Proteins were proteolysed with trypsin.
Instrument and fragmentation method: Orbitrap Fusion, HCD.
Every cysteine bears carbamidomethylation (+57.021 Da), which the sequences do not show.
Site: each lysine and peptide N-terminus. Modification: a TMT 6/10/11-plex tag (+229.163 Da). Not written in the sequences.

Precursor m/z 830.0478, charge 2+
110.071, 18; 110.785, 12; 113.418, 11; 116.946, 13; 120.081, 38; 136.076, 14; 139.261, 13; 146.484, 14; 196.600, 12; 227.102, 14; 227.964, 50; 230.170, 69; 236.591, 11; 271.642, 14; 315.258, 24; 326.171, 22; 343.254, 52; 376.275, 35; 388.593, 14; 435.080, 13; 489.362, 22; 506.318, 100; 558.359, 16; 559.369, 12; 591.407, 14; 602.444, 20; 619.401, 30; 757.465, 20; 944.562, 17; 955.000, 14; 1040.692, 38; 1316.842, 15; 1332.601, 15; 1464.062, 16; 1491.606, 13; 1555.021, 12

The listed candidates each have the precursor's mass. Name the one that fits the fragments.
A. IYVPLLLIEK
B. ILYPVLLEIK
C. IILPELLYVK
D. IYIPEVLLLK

Answer D: IYIPEVLLLK. Matched fragment ions of the b and y series: 4 for A, 6 for B, 3 for C and 9 for D.

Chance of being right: 99%
Peak labels: y1 +K 376.275 | y2 +L 489.362 | y3 +L 602.444 | y7 1040.692 | y9 +YI 1316.842 | b1 +I 343.254 | b2 +Y 506.318 | b3 +I 619.401 | b6 +PEV 944.562 | a1 315.258 | a3 591.407 | int. PE 227.102 | int. PEV 326.171 | imm Y 136.076 | whole tag 230.170